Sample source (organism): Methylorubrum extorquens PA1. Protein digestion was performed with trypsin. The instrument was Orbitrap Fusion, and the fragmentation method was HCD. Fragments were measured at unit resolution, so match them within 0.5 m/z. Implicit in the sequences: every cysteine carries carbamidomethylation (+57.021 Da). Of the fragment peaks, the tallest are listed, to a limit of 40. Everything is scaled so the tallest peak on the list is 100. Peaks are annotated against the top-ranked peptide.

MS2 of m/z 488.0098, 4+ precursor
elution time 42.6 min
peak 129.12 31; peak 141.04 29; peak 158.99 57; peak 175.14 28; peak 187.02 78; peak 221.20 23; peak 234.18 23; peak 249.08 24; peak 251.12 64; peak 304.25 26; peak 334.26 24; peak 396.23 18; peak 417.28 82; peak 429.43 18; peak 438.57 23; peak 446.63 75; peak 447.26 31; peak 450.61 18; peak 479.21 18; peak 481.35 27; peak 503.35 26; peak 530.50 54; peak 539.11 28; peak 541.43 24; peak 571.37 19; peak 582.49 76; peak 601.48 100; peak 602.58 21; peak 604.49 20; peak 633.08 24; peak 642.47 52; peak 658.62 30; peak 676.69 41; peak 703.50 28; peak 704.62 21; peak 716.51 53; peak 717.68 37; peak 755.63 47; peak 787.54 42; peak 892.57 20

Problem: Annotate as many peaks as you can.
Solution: {"175.14": "y_1", "251.12": "b_2", "334.26": "b_3-H2O", "481.35": "b_4-H2O", "503.35": "y_8(2+)", "539.11": "y_9(2+)", "571.37": "y_4", "582.49": "y_10(2+)", "633.08": "y_11(2+)", "642.47": "y_5", "676.69": "y_12(2+)", "755.63": "y_6", "892.57": "y_7"}

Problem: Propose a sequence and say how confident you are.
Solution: IHTFVSTSAIHLAHQMR (near certain)

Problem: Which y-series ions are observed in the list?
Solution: y1, y4, y5, y6, y7, y8, y9, y10, y11 and y12.